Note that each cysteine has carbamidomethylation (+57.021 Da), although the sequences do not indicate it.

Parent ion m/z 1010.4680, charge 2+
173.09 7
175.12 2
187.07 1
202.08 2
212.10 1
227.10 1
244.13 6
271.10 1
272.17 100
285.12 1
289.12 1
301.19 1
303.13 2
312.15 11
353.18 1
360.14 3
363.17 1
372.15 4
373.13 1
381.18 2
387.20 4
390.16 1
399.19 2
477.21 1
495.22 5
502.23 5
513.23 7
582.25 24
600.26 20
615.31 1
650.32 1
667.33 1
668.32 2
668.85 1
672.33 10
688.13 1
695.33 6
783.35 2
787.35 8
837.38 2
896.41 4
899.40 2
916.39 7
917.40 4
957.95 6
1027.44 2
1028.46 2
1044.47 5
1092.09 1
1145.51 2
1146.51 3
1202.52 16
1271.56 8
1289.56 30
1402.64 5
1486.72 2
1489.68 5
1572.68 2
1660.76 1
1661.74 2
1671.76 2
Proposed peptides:
1. QVTSNSLSGTQEDGLDDPR picked at isotope +1 (strong)
Modifications: none
Chemical formula: C80H131N25O36
Calculated monoisotopic mass: 2017.9189 Da
Intensity explained: 73%
Residues whose order the peaks leave open: Q1-V2, T3-N5
Explained peaks: 175.12 y_1, 202.08 internal SN, 272.17 y_2, 285.12 internal TSN-H2O, 301.19 a_3, 303.13 internal TSN, 312.15 b_3-NH3, 373.13 internal QED, 387.20 y_3, 390.16 internal TSNS, 399.19 b_4-NH3, 502.23 y_4, 513.23 b_5-NH3, 600.26 b_6-NH3, 615.31 y_5, 672.33 y_6, 787.35 y_7, 896.41 y_17^2, 916.39 y_8, 1027.44 y_9-NH3, 1044.47 y_9, 1145.51 y_10, 1146.51 y_10 13C, 1202.52 y_11, 1271.56 y_12-H2O, 1289.56 y_12, 1402.64 y_13, 1489.68 y_14

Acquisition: The sample was sourced from Homo sapiens. Experimental condition: run type: fraction series; strain: MHCC97H; material: cells; health: hepatocellular carcinoma; method: Q Exactive, data-dependent LC-MS/MS; fraction: fraction 17. Fragmentation | HCD.